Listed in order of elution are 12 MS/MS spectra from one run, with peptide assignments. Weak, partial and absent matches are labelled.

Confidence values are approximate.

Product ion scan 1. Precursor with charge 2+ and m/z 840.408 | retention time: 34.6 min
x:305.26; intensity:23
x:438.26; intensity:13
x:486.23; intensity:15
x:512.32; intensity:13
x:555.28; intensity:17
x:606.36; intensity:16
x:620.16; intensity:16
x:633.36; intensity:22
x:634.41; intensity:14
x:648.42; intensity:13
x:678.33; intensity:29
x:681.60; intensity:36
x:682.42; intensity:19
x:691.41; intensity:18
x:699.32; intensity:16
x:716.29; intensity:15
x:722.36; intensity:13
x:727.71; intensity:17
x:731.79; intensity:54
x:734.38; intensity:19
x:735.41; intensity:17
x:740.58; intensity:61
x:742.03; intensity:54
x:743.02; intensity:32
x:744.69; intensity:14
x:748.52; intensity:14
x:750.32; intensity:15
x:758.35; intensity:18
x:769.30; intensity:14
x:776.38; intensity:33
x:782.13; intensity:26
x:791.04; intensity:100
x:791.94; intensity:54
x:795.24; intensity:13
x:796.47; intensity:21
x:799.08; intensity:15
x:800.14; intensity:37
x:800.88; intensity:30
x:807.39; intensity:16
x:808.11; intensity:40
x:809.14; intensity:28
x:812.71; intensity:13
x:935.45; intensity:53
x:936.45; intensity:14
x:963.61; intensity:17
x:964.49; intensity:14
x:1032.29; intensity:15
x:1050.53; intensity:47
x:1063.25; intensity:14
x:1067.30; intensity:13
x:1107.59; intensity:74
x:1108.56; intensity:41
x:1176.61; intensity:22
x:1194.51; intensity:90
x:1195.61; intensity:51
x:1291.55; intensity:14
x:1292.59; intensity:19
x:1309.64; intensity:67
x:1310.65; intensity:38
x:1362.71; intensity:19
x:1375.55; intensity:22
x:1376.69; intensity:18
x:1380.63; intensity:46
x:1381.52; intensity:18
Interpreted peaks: 305.26: y3, 633.36: y6, 734.38: y7, 935.45: y9, 1050.53: y10, 1107.59: y11, 1194.51: y12, 1309.64: y13, 1380.63: y14, 740.58: y15++, 791.04: y16++, 486.23: b5, 1375.55: b14, 1176.61: y12-H2O, 1291.55: y13-H2O, 1292.59: y13-NH3, 555.28: b6-H2O, 936.45: y9 isotope, 1108.56: y11 isotope, 1195.61: y12 isotope, 1310.65: y13 isotope, 1376.69: b14 isotope, 1381.52: y14 isotope
Call: VTVADSGS(+27.99)SNTTNLASK - 0.45; else VTVADSGSS(+27.99)NTTNLASK - 0.40; else none of these - 0.15
Precursor neutral mass: 1678.801 Da

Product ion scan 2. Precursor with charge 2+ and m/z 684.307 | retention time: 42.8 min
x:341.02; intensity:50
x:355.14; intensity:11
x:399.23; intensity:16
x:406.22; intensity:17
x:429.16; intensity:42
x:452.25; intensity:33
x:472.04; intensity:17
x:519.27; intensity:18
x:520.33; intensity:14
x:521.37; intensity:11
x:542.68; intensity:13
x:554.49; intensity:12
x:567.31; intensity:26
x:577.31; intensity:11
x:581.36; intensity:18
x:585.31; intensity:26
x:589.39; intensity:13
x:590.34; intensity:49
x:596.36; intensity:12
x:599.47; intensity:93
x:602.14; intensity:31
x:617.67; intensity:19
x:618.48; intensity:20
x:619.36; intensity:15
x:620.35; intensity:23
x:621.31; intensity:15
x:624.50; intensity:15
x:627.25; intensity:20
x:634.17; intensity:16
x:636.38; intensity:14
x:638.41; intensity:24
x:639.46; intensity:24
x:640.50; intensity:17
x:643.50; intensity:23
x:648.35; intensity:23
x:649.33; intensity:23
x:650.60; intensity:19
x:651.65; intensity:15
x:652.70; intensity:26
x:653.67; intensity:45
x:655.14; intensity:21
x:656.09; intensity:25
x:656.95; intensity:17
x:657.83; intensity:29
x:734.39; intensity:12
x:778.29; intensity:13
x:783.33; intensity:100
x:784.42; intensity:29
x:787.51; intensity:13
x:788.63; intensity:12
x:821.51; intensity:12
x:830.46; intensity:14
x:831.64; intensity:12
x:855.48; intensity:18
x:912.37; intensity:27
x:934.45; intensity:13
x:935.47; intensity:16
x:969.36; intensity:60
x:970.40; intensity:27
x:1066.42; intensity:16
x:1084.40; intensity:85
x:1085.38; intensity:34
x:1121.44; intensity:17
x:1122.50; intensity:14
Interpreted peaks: 452.25: y3, 783.33: y6, 912.37: y7, 969.36: y8, 1084.40: y9, 542.68: y9++, 599.47: y10++, 399.23: b4, 585.31: b6, 1066.42: y9-H2O, 567.31: y4 or b6-H2O, 784.42: y6 isotope, 970.40: y8 isotope, 1085.38: y9 isotope
Call: GLIDGET(+27.99)SDYNR - 0.45; else GLIDGETS(+27.99)DYNR - 0.40
Precursor neutral mass: 1366.599 Da

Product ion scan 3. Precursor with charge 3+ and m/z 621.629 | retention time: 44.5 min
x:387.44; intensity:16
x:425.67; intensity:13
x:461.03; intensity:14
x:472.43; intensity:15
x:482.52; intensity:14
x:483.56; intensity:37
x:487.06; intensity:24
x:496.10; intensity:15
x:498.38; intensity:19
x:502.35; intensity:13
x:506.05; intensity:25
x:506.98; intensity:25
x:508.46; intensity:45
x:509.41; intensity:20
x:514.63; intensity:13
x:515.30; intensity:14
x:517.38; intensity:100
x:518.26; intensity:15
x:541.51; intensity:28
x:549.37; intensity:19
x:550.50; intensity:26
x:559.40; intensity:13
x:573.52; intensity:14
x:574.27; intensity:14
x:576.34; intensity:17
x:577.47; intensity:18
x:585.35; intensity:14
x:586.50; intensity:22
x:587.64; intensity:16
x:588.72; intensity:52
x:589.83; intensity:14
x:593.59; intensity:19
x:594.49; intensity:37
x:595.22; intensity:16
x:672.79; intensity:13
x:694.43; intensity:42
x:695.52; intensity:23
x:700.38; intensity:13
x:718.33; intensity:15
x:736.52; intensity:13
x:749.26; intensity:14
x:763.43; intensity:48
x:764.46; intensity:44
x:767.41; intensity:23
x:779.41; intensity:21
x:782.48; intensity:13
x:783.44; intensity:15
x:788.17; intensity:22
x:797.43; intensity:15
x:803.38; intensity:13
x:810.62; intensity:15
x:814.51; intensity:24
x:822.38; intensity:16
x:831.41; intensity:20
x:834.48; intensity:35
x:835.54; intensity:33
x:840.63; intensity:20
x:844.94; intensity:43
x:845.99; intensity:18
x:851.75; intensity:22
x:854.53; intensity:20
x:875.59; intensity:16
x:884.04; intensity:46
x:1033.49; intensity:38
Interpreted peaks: 387.44: y3, 502.35: y4, 763.43: y6, 834.48: y7, 814.51: y15++, 767.41: b8, 550.50: b11++, 788.17: b15++
Call: HPLTGGGM(+15.99)TC(+57.02)AFNDVLR as its M+1 isotope - 0.98
Modifications: oxidation on M8 and carbamidomethylation on C10
Chemical formula: C78H124N24O25S2
Calculated monoisotopic mass: 1860.8611 Da
Protein: Squalene monooxygenase (TCDM_04105, V5BRL1)
Precursor neutral mass: 1861.865 Da (M+1 peak)
Residues the ladder does not order: H1-P2, L3-M8, T9-C10, F12-N13, L16-R17

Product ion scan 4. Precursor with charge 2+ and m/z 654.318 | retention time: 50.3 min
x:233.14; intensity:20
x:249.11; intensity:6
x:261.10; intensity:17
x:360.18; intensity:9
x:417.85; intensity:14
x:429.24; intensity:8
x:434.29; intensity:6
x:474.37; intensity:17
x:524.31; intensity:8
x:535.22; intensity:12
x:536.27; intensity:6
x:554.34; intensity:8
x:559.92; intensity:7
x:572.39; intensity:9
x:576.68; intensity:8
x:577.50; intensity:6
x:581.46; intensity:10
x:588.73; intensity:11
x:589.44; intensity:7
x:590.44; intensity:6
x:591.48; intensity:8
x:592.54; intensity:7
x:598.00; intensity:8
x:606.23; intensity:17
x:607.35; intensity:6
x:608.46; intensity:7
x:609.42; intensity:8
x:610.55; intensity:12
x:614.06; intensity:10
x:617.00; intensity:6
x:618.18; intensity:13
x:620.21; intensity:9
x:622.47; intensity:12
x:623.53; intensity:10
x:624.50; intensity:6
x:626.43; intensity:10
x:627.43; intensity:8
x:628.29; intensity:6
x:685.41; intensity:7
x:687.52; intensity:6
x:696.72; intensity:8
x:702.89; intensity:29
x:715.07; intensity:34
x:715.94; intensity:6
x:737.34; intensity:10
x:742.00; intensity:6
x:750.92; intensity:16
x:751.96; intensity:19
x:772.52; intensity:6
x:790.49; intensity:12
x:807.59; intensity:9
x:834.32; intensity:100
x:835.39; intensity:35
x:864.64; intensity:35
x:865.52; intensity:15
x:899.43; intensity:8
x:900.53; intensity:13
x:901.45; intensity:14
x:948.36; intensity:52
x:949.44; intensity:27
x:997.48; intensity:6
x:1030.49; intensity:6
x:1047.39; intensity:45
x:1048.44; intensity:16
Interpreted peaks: 434.29: y4, 535.22: y5, 606.23: y6, 737.34: y7, 834.32: y8, 417.85: y8++, 948.36: y9, 1047.39: y10, 524.31: y10++, 261.10: b2, 360.18: b3, 474.37: b4, 1030.49: y10-NH3, 554.34: b5-NH3, 685.41: b6-NH3, 233.14: a2, 607.35: y6 isotope, 835.39: y8 isotope, 949.44: y9 isotope, 1048.44: y10 isotope
Call: LFVNPMATS(+27.99)DGK - 0.75; else LFVNPMAT(+27.99)SDGK - 0.10; else none of these - 0.15
Precursor neutral mass: 1306.621 Da

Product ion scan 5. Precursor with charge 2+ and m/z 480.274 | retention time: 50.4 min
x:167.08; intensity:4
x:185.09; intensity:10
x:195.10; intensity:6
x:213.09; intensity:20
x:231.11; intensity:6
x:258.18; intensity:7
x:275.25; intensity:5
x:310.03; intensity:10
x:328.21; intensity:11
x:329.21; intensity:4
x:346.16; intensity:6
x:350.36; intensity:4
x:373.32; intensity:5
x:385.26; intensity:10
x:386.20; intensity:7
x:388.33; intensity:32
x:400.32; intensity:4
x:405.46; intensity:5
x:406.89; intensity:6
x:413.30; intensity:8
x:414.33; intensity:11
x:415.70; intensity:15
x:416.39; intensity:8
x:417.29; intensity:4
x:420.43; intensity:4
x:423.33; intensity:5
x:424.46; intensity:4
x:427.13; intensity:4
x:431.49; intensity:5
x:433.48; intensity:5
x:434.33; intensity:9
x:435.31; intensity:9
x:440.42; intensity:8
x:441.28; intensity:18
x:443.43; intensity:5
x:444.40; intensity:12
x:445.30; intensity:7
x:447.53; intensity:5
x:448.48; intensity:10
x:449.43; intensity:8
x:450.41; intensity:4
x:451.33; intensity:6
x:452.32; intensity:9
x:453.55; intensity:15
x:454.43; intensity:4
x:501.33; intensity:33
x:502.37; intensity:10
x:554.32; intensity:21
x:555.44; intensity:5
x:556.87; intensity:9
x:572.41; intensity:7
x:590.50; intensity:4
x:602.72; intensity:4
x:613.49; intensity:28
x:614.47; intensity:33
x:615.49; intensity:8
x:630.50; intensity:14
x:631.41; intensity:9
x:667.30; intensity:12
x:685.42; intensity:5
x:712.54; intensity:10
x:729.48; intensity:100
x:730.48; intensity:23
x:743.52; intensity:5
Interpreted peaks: 275.25: y2, 388.33: y3, 501.33: y4, 614.47: y5, 729.48: y6, 415.70: y7++, 231.11: b2, 346.16: b3, 572.41: b5, 685.42: b6, 258.18: y2-NH3, 712.54: y6-NH3, 213.09: b2-H2O, 328.21: b3-H2O, 441.28: b4-H2O, 554.32: b5-H2O, 667.30: b6-H2O, 502.37: y4 isotope, 555.44: b5-H2O isotope, 615.49: y5 isotope, 730.48: y6 isotope
Call: (+42.01)-STDLLLQK - 0.65; else none of these - 0.35
Precursor neutral mass: 958.533 Da

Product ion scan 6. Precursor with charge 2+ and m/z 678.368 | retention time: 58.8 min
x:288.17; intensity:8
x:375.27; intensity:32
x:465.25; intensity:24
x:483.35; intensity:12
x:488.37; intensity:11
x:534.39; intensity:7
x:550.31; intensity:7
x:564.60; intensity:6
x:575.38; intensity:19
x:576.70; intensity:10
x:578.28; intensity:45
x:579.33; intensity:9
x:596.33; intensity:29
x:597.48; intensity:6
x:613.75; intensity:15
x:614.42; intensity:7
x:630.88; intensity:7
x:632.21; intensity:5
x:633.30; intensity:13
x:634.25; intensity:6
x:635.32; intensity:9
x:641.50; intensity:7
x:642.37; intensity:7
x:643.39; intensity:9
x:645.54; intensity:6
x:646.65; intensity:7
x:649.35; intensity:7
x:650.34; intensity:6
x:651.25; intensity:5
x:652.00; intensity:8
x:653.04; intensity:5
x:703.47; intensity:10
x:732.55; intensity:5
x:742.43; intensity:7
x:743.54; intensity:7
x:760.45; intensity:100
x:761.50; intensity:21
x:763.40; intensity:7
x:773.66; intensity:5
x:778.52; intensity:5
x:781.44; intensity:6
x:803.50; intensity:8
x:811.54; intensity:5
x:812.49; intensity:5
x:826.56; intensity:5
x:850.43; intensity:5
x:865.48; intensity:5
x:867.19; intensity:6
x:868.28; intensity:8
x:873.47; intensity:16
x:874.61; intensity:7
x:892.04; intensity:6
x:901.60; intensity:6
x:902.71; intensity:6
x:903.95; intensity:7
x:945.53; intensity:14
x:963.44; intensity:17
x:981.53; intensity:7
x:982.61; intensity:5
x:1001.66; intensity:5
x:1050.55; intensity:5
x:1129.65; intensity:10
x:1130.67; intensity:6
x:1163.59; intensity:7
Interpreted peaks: 288.17: y2, 375.27: y3, 488.37: y4, 575.38: y5, 703.47: y6, 760.45: y7, 873.47: y8, 1001.66: y9, 1129.65: y10, 613.75: y11++, 483.35: b4, 596.33: b5, 781.44: b7, 981.53: b9, 742.43: y7-H2O, 465.25: b4-H2O, 578.28: b5-H2O, 635.32: b6-H2O, 763.40: b7-H2O, 850.43: b8-H2O, 963.44: b9-H2O, 1050.55: b10-H2O, 1163.59: b11-H2O, 597.48: b5 isotope, 761.50: y7 isotope, 874.61: y8 isotope, 1130.67: y10 isotope
Call: T(+27.99)PQQIGQSLSLR - 0.70; else (+27.99)-TPQQIGQSLSLR - 0.20
Protein: pyruvate, phosphate dikinase (TCDM_00696, V5BBD4)
Precursor neutral mass: 1354.721 Da

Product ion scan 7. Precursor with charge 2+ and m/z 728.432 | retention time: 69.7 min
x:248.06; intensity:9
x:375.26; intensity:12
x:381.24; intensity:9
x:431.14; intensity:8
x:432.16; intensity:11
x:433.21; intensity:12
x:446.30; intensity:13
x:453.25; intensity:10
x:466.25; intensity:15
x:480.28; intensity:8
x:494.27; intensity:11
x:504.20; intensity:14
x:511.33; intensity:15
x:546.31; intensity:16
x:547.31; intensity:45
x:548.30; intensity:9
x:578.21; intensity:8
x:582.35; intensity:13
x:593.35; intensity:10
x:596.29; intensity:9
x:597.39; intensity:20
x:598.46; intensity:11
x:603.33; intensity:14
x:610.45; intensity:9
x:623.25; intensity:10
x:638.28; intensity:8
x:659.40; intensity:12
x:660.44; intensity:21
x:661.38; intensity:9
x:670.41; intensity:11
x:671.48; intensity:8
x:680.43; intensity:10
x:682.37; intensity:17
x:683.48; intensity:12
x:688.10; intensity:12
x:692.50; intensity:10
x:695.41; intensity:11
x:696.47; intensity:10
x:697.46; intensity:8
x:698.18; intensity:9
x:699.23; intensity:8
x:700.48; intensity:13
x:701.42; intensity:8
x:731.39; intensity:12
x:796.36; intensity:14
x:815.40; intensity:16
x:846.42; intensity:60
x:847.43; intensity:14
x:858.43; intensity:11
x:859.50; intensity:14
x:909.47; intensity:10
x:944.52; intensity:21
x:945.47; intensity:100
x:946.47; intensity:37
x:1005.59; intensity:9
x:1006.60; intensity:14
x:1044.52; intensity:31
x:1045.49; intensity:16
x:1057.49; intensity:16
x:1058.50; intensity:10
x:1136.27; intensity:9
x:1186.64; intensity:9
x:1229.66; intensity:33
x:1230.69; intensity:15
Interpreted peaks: 375.26: y3, 446.30: y4, 547.31: y5, 660.44: y6, 731.39: y7, 846.42: y8, 945.47: y9, 1044.52: y10, 1229.66: y12, 511.33: b5, 610.45: b6, 796.36: b8, 909.47: b9, 494.27: b5-NH3, 593.35: b6-NH3, 582.35: a6, 548.30: y5 isotope, 661.38: y6 isotope, 847.43: y8 isotope, 946.47: y9 isotope, 1045.49: y10 isotope, 1230.69: y12 isotope
Call: LIGQVVS(+27.99)ALTASLR - 0.90
Modifications: formylation on S7
Chemical formula: C64H114N18O20
Calculated monoisotopic mass: 1454.8457 Da
Precursor neutral mass: 1454.849 Da
Residues the ladder does not order: G3-Q4, S12-R14

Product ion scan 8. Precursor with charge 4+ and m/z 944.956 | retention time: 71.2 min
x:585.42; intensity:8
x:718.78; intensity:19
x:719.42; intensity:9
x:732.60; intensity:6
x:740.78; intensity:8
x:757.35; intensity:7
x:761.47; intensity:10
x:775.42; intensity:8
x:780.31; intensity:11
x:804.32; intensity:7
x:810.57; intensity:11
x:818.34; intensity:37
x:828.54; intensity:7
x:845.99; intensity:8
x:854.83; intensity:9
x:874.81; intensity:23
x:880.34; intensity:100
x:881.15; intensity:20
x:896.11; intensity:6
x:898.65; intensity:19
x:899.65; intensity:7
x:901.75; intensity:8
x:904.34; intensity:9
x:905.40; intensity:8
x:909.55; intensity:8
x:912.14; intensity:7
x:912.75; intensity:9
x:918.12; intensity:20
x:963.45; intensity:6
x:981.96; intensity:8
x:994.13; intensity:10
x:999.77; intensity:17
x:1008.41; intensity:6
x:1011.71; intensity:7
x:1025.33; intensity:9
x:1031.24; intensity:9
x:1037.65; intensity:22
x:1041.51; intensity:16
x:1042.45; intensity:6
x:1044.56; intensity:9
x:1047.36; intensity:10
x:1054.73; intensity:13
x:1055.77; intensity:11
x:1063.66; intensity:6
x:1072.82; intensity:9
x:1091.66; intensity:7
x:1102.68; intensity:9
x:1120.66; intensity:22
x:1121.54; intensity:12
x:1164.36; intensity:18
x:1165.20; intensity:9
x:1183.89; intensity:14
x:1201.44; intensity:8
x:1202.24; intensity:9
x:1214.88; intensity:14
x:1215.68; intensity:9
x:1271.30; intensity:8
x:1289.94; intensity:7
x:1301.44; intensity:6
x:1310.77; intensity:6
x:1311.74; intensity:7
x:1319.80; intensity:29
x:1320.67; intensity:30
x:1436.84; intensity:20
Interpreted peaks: 1041.51: y9, 585.42: y10++, 898.65: y15++, 1120.66: y19++, 1164.36: y20++, 1214.88: y21++, 1271.30: y22++, 1319.80: y23++, 880.34: y23+++, 918.12: y24+++, 999.77: y27+++, 1091.66: y29+++, 780.31: b6, 1025.33: b9, 1310.77: y23-H2O++, 981.96: b18-H2O++, 1320.67: a12, 1042.45: y9 isotope
Call: DLC(+57.02)DYLGTSLPLTSMAQNSTQYM(+15.99)KPEEVIDAIR as its M+1 isotope - 0.90; else DLC(+57.02)DYLGTSLPLTSM(+15.99)AQNSTQYMKPEEVIDAIR as its M+1 isotope - 0.10
Modifications: carbamidomethylation on C3 and oxidation on M23
Chemical formula: C161H259N41O57S3
Calculated monoisotopic mass: 3774.7791 Da
Protein: Mitochondrial processing peptidase alpha subunit (TCDM_06891, V5BB16)
Precursor neutral mass: 3775.795 Da (M+1 peak)
Residues the ladder does not order: D1-D4, Y5-L6, G7-S9, M15-N18, S19-M23, P25-R33

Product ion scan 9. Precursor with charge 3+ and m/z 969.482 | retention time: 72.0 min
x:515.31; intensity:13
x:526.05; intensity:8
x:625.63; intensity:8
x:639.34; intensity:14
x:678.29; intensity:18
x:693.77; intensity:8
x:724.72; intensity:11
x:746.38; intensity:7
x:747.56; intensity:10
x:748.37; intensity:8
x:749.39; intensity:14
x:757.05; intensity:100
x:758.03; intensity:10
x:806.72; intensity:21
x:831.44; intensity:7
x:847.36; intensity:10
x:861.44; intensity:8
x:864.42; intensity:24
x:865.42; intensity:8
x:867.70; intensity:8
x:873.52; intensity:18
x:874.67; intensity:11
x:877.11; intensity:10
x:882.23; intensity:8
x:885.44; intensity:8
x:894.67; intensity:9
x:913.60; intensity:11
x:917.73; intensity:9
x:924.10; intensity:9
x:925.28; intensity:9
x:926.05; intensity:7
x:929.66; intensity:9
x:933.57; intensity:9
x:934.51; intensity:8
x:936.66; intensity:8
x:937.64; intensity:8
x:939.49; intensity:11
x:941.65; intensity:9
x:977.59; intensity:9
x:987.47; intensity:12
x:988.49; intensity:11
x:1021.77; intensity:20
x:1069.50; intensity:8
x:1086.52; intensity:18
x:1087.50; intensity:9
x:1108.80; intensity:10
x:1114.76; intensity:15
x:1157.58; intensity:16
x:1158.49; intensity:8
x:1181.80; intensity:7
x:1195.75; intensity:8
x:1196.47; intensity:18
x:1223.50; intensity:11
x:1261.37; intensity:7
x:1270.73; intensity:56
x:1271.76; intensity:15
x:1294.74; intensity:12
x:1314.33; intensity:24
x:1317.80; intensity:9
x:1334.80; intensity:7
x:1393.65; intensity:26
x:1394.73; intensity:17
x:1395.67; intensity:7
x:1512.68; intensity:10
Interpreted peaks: 515.31: y4, 678.29: y5, 749.39: y6, 864.42: y7, 977.59: y8, 987.47: b10, 1086.52: b11, 1157.58: b12, 1021.77: b21++, 1114.76: b23++, 1317.80: b26++, 847.36: y7-NH3, 1069.50: b11-NH3, 865.42: y7 isotope, 1087.50: b11 isotope, 1158.49: b12 isotope
Call: FPC(+57.02)GQGIAGVVASTGIGENILDAYQDPR as its M+1 isotope - 0.85; else none of these - 0.15
Modifications: carbamidomethylation on C3
Chemical formula: C126H197N35O42S
Calculated monoisotopic mass: 2904.4076 Da
Precursor neutral mass: 2905.424 Da (M+1 peak)
Residues the ladder does not order: F1-V10, S13-I20, Q25-D26, P27-R28

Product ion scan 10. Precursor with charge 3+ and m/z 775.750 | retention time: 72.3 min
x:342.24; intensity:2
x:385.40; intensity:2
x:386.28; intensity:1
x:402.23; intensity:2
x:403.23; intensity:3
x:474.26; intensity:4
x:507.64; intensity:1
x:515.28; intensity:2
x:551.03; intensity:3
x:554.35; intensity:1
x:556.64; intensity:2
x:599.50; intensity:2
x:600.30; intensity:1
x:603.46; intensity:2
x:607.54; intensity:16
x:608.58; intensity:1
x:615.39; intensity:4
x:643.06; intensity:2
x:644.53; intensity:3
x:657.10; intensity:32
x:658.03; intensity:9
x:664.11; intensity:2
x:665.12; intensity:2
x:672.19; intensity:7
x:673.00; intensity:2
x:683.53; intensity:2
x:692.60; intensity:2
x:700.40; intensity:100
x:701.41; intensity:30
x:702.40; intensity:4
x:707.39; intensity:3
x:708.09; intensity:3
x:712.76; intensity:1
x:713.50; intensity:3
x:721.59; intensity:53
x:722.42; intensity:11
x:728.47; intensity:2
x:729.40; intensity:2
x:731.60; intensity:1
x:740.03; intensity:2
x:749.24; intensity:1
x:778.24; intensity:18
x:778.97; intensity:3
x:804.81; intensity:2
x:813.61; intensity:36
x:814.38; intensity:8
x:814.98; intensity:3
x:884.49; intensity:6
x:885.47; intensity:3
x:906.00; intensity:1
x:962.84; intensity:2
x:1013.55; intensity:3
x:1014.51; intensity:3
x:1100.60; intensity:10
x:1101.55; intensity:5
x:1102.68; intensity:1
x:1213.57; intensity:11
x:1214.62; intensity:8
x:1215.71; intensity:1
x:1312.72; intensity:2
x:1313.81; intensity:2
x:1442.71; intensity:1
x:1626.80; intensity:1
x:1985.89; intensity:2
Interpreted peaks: 403.23: y3, 474.26: y4, 700.40: y6, 884.49: y8, 1013.55: y9, 402.23: b3, 515.28: b4, 644.53: b5, 1100.60: b9, 551.03: b9++, 1213.57: b10, 607.54: b10++, 1312.72: b11, 657.10: b11++, 721.59: b12++, 778.24: b13++, 813.61: b14++, 701.41: y6 isotope, 885.47: y8 isotope, 1101.55: b9 isotope, 1214.62: b10 isotope
Call: (+26.02)-IFDLENKDVIVELAPEAQQK - 0.85; else none of these - 0.15
Modifications: an acetaldehyde adduct on the N-terminus
Calculated monoisotopic mass: 2324.2264 Da
Protein: Activated protein kinase C receptor homolog (TCDM_07871, V5BDQ2)
Precursor neutral mass: 2324.228 Da
Residues the ladder does not order: I1-D3, N6-V9, P15-E16, Q18-K20

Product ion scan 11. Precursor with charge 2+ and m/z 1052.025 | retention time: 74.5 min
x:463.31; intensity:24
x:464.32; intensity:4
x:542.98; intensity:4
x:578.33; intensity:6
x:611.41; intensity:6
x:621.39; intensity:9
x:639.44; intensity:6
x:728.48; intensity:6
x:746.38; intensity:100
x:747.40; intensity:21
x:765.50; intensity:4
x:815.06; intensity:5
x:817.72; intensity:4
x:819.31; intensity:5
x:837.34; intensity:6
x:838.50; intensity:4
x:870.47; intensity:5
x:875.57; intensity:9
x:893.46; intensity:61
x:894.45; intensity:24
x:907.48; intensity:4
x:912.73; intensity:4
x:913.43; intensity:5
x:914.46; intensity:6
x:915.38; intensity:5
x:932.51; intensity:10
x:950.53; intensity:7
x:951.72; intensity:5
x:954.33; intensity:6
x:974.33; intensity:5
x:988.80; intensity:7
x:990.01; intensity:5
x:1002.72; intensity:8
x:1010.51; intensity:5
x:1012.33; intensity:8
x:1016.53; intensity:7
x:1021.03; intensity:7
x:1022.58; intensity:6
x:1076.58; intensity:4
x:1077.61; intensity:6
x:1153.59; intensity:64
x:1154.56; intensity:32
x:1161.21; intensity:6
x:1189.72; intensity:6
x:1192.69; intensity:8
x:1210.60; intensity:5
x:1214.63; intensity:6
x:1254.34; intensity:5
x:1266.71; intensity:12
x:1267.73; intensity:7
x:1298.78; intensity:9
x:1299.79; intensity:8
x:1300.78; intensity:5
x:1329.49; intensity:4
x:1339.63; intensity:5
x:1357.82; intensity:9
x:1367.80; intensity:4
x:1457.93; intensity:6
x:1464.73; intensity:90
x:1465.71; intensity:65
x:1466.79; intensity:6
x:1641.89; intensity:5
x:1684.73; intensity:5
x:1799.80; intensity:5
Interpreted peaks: 463.31: y4, 578.33: y5, 746.38: y7, 893.46: y8, 1153.59: y10, 1266.71: y11, 1367.80: y12, 1464.73: y13, 639.44: b6, 837.34: b8, 950.53: b9, 1210.60: b11, 1357.82: b12, 728.48: y7-H2O, 875.57: y8-H2O, 1022.58: y9-H2O, 621.39: b6-H2O, 819.31: b8-H2O, 932.51: b9-H2O, 1192.69: b11-H2O, 1339.63: b12-H2O, 611.41: a6, 464.32: y4 isotope, 747.40: y7 isotope, 838.50: b8 isotope, 894.45: y8 isotope, 1154.56: y10 isotope, 1267.73: y11 isotope, 1465.71: y13 isotope
Call: FGVN(+0.98)GYPTILFFPADSQTK - 0.95
Modifications: deamidation on N4
Chemical formula: C100H143N21O29
Calculated monoisotopic mass: 2102.0361 Da
Protein: protein disulfide-isomerase (TCDM_14523, V5DR98)
Precursor neutral mass: 2102.035 Da
Residues the ladder does not order: F1-Y6, L10-F11, P13-A14, S16-K19

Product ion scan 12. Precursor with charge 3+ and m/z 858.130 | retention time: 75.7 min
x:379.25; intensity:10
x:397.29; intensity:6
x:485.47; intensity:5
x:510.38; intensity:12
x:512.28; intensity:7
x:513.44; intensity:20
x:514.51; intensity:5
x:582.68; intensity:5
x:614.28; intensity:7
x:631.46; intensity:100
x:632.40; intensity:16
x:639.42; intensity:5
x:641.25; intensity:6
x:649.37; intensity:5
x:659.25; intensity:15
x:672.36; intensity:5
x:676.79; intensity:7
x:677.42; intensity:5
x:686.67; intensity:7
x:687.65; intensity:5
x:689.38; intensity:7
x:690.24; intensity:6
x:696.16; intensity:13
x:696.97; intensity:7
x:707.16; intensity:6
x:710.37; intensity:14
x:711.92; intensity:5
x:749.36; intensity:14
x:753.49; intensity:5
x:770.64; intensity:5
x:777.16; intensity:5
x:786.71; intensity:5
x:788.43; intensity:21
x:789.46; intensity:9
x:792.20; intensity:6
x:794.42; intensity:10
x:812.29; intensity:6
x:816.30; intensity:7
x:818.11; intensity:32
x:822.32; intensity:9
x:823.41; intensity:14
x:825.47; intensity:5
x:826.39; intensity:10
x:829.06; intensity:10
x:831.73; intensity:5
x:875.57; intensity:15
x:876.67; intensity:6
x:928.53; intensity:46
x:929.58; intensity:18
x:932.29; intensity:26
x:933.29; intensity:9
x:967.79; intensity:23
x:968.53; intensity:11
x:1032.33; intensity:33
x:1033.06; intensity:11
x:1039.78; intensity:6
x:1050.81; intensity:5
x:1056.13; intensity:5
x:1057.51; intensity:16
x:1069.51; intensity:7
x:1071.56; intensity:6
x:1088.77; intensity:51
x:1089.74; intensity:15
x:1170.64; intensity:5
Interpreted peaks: 513.44: y4, 968.53: y8, 631.46: y11++, 818.11: y14++, 875.57: y15++, 932.29: y16++, 967.79: y17++, 1032.33: y18++, 1088.77: y19++, 397.29: b4, 510.38: b5, 639.42: b6, 710.37: b7, 823.41: b8, 1069.51: b10, 753.49: b14++, 379.25: b4-H2O, 696.16: y12++ or b13-H2O++, 514.51: y4 isotope
Call: (+27.99)-GPTLLEALDMLEPPVRPSDKPLR - 0.80; else GPT(+27.99)LLEALDMLEPPVRPSDKPLR - 0.10
Protein: Elongation factor 1-alpha (Ef-1-alpha) (TCDM_04654, V5DGZ5)
Precursor neutral mass: 2571.368 Da

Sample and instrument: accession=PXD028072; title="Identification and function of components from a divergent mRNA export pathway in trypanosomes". Sample source (organism): Trypanosoma cruzi Dm28c. Sample details: strain: Dm28c; genotype: wild type. The proteins were cleaved with trypsin. MS/MS acquired on LTQ Orbitrap XL ETD. Expect fragment mass errors of up to 0.5 m/z.